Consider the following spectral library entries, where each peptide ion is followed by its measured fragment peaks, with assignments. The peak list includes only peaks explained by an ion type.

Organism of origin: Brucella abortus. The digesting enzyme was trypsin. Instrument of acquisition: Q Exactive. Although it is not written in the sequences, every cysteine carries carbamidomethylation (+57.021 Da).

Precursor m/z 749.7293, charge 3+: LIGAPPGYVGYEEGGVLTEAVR
136.076[35] <immonium Y>; 175.119[18] <y1>; 193.098[9] <internal-GY-CO>; 199.181[37] <a2>; 214.120[5] <internal-GGV>; 221.092[5] <internal-GY>
227.176[17] <b2>; 241.082[5] <internal-EE-H2O>; 242.150[6] <internal-IGA>; 252.134[5] <internal-PPG>; 259.092[7] <internal-EE>; 274.187[7] <y2>
284.198[33] <b3>; 293.113[5] <internal-YE>; 327.239[14] <a4>; 339.202[3] <internal-IGAP>; 345.226[16] <y3>; 355.235[13] <b4>
415.197[10] <internal-PPGY>; 474.269[23] <y4>; 514.268[19] <internal-PPGYV>; 571.293[11] <y11-H2O^2+>; 575.316[74] <y5>; 606.367[3] <b7>
688.400[100] <y6>; 741.430[5] <a8>; 769.430[20] <b8>; 787.471[15] <y7>; 844.490[32] <y8>; 868.500[15] <b9>
898.445[5] <y17^2+>; 901.513[64] <y9>; 925.516[16] <b10>; 937.963[8] <y18-H2O^2+>; 946.977[52] <y18^2+>; 1012.536[7] <y10-H2O>
1030.557[38] <y10>; 1159.601[18] <y11>; 1322.657[5] <y12>; 1379.689[15] <y13>; 1460.713[15] <b15>; 1559.772[5] <b16>
Confidence: almost certain